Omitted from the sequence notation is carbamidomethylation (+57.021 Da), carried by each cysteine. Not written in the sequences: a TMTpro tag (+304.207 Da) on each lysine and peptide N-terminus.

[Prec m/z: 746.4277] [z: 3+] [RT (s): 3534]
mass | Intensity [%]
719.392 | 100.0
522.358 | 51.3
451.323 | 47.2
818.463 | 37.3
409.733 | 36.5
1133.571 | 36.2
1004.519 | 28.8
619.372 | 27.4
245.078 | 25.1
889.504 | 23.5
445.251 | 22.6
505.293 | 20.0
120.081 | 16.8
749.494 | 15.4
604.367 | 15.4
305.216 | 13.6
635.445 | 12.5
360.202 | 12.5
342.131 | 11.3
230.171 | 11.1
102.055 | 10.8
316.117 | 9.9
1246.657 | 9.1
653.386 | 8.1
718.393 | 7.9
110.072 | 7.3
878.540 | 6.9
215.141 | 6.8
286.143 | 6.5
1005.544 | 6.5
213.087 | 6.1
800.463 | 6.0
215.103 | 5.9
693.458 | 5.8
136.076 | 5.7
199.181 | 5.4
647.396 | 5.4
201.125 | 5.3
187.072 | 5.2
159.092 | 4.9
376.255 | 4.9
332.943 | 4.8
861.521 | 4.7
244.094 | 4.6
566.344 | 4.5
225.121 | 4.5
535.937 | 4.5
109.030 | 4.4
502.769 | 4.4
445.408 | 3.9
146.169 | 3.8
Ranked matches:
1. AEVDVADELLENLAK (0.99)
PTMs: only the fixed ones
Molecular formula: C86[13C]14H167N19[15N]4O33
Theoretical neutral mass: 2236.2448 Da
Explained intensity: 66%
Protein match: Golgi to ER traffic protein 4 homolog (Get4, Q9D1H7)
Residues: 96-110
Taxon: Mus musculus
Measured neutral mass: 2236.261 Da
Stretches of unproven order: none
Peak assignments:
immonium E	102.055
int. AD	187.072
int. VD	215.103
int. EN	244.094
int. DE	245.078
int. DVA	286.143
cleaved tag	305.216
int. ADE	316.117
b1	376.255
y1	451.323
b2	505.293
y2	522.358
b3	604.367
y3	635.445
b4	719.392
y4	749.494
b5-H2O	800.463
b5	818.463
y5	878.540
b6	889.504
b7	1004.519
b8	1133.571
b9	1246.657

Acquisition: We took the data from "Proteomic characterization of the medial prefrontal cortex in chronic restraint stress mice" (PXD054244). This one is from Mus musculus. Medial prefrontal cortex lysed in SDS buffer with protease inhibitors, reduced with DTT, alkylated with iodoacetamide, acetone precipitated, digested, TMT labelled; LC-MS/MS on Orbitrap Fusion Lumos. The sample: material: medial prefrontal cortex. The sample was digested using trypsin. The mass spectrometer was Orbitrap Fusion Lumos.